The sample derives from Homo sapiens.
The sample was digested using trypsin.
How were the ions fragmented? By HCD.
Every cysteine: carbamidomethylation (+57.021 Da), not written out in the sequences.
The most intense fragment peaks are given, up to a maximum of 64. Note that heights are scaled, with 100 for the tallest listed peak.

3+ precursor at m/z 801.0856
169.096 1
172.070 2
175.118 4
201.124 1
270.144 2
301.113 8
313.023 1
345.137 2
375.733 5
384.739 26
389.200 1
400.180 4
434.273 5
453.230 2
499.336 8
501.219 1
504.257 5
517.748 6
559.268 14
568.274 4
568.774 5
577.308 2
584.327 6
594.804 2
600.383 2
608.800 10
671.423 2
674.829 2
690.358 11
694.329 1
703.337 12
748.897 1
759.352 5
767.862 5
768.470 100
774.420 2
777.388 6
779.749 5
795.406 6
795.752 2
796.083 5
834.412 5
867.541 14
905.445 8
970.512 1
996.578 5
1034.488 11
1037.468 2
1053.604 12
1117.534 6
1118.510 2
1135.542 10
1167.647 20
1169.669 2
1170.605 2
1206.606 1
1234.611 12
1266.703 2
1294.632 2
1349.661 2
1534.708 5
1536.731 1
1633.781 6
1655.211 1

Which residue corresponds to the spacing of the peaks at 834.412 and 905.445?
Difference 71.033, in line with alanine (A) (residue mass 71.037).

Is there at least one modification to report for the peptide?
Yes. On the peptide: oxidation on M4.

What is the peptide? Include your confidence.
RSLM[Oxidation]SVSGAETVNGEVPATPVKR (confident)

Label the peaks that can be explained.
int PA = 169.096, int NG = 172.070, y1 = 175.118, int SL = 201.124, int PAT = 270.144, int NGE = 301.113, int SGAE = 345.137, y7-H2O++ = 375.733, y7++ = 384.739, b7++ = 389.200, int VNGE = 400.180, y8++ = 434.273, b9++ = 453.230, y4 = 499.336, b4 = 504.257, b10++ = 517.748, b11-H2O++ = 559.268, b11++ = 568.274, b11++ M+1 = 568.774, y11++ = 584.327, y5 = 600.383, b12-H2O++ = 608.800, y6 = 671.423, b13++ = 674.829, b6 = 690.358, b14-H2O++ = 694.329, b14++ = 703.337, y14++ = 748.897, b15-NH3++ = 759.352, b15++ = 767.862, y7 = 768.470, b7 = 777.388, precursor-CH4SO+++ = 779.749, precursor-NH3+++ = 795.406, b8 = 834.412, y8 = 867.541, b9 = 905.445, y9 = 996.578, b10 = 1034.488, y10 = 1053.604, b11-H2O = 1117.534, b11-NH3 = 1118.510, b11 = 1135.542, y11 = 1167.647, b12-CH4SO = 1170.605, a12 = 1206.606, b12 = 1234.611, y12 = 1266.703, b15 = 1534.708, b16 = 1633.781

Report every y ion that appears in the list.
y1, y4, y5, y6, y7, y8, y9, y10, y11, y12 and y14.

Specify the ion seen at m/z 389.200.
At m/z 389.200 the ion is b7++, which denotes the first 7 residues (RSLMSVS), charge 2+.

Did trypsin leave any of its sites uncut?
Missed after R1 and K22; count 2.